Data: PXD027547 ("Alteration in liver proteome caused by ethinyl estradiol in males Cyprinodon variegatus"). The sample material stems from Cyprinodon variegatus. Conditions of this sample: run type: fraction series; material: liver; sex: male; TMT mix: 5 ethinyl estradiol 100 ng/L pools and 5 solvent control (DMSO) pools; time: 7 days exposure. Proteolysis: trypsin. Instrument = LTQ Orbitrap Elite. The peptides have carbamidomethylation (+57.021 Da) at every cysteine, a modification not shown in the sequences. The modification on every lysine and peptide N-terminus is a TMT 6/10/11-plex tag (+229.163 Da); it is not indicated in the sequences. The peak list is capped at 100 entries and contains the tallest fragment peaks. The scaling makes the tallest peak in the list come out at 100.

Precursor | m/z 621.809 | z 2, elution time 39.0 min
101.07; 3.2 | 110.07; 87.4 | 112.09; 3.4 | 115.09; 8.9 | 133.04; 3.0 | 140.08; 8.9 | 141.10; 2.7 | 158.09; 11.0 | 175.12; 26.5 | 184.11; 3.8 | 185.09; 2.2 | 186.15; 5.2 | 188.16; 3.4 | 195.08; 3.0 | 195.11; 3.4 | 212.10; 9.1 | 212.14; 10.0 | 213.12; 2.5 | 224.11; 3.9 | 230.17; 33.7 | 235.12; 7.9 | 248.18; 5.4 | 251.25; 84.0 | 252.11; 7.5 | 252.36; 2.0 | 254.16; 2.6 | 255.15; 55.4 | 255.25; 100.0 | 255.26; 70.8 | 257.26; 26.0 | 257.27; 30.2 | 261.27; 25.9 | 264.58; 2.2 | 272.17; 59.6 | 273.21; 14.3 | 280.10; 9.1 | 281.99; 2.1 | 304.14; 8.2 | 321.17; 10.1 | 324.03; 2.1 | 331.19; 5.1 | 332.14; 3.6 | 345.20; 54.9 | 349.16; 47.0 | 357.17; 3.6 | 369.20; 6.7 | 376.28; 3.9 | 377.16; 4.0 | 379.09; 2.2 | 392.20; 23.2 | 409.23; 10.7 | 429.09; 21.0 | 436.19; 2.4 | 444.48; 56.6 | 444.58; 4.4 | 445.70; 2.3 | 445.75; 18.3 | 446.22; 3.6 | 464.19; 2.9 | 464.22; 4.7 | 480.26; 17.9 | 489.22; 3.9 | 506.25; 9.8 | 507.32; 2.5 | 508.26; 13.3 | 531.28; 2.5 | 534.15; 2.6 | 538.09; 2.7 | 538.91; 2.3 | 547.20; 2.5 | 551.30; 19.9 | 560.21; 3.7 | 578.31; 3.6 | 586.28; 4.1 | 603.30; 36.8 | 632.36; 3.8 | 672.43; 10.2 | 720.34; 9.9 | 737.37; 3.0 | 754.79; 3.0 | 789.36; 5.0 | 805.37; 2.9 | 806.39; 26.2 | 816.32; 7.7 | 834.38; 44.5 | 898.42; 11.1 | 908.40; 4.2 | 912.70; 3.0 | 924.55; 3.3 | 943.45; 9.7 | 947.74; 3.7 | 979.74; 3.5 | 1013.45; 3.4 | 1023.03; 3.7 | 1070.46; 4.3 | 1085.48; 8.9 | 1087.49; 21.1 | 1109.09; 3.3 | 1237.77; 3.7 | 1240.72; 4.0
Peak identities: y1 = 175.12; y2 = 272.17; y3 = 409.23; y7 = 898.42; b1 = 345.20; b2 = 508.26; b4 = 720.34; b5 = 834.38; y1-NH3 = 158.09; y2-H2O = 254.16; y2-NH3 = 255.15; y3-NH3 = 392.20; y4-NH3 = 506.25; y5-NH3 = 603.30; a2 = 480.26; a5 = 806.39; internal-PNH = 349.16; internal-PNHP = 446.22; internal-DPNH = 464.19; imm. H = 110.07; imm. R-NH3 = 112.09; whole tag = 230.17
Best hit: DYDPNHPR
Est. probability: 98%
Share of listed intensity explained: 43%
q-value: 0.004
Protein's organism: Cyprinodon variegatus
Measured neutral mass: 1241.603 Da
Residues the ladder does not order: D3-P4